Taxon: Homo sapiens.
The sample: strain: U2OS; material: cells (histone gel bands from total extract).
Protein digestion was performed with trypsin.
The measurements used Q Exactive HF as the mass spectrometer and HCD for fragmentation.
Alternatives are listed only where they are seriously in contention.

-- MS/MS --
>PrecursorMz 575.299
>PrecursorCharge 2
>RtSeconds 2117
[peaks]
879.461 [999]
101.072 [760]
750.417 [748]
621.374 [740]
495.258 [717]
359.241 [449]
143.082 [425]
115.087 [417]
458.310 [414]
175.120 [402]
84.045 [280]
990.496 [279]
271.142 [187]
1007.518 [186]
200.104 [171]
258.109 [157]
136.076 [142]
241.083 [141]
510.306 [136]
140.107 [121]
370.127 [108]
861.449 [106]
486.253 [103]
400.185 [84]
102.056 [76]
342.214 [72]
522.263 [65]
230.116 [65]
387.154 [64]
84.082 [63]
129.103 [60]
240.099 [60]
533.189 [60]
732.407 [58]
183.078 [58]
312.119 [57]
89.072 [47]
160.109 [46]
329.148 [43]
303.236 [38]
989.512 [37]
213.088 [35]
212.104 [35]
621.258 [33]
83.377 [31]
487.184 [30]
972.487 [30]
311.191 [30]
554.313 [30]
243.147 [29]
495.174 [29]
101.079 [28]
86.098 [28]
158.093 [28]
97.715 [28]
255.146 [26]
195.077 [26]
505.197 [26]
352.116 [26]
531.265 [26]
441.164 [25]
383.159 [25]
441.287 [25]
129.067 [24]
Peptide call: AAQEEYVK[Propionyl]R
Chance of being right: 90%
PTMs: propionylation on K8 | Formula: C50H80N14O17 | Calculated mass: 1148.5826 Da | Taxon: Homo sapiens
Peaks accounted for: 84.045 imm E-H2O; 101.072 imm Q; 102.056 imm E; 115.087 a2; 136.076 imm Y; 143.082 b2; 158.093 y1-NH3; 175.120 y1; 200.104 int. AQ; 230.116 int. QE-CO; 240.099 int. QE-H2O; 243.147 a3; 258.109 int. QE; 271.142 b3; 311.191 y4²⁺; 329.148 int. AQE; 342.214 y2-NH3; 359.241 y2; 383.159 b4-NH3; 387.154 int. QEE; 400.185 b4; 441.287 y3-NH3; 458.310 y3; 495.258 y7-H2O²⁺; 531.265 y8-NH3²⁺; 621.374 y4; 732.407 y5-H2O; 750.417 y5; 861.449 y6-H2O; 879.461 y6; 989.512 y7-H2O; 990.496 y7-NH3; 1007.518 y7